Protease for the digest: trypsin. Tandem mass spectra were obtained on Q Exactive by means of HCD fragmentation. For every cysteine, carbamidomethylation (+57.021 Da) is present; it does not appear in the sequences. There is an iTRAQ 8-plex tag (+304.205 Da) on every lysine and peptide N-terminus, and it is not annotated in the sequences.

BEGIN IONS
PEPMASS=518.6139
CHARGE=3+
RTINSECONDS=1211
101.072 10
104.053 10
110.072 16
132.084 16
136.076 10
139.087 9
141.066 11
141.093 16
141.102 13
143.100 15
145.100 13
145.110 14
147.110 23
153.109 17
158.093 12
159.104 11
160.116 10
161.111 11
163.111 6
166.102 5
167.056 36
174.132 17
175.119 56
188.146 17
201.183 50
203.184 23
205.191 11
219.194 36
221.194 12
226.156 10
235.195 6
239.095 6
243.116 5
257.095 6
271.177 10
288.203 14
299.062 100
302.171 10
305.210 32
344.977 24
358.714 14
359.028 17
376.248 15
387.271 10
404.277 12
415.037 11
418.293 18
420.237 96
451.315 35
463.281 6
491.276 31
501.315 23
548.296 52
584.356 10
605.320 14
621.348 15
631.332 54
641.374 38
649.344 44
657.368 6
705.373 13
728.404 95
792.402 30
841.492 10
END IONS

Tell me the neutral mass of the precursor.
The value is 1552.820 Da, the product of (m/z − 1.00728) and 3.

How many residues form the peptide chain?
12 residues long.

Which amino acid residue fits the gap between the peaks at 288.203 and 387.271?
The match is valine (V): gap 99.068, residue mass 99.068.

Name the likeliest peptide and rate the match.
DAGTISGM(ox)NVLR
Estimated confidence: very strong, 99%
Alternatives: none in contention

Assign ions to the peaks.
| m/z | ion |
|---|---|
| 104.05 | immonium M |
| 158.09 | y1-NH3 |
| 175.12 | y1 |
| 271.18 | y2-NH3 |
| 288.20 | y2 |
| 302.17 | internal TIS |
| 305.21 | intact tag |
| 387.27 | y3 |
| 420.24 | b1 |
| 463.28 | a2 |
| 491.28 | b2 |
| 501.32 | y4 |
| 548.30 | b3 |
| 621.35 | a4 |
| 631.33 | b4-H2O |
| 641.37 | y6-CH4SO |
| 649.34 | b4 |
| 705.37 | y6 |
| 728.40 | y7-CH4SO |
| 792.40 | y7 |
| 841.49 | y8-CH4SO |

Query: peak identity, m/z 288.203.
The ion y2 accounts for m/z 288.203: the last 2 residues (LR), charge 1+.

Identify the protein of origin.
Heat shock protein 70 (PCOR1329_LOCUS9040, A0ABN9Q5M9, Prorocentrum cordatum), residues 39 to 50; it is shared, with other genes numbering 13.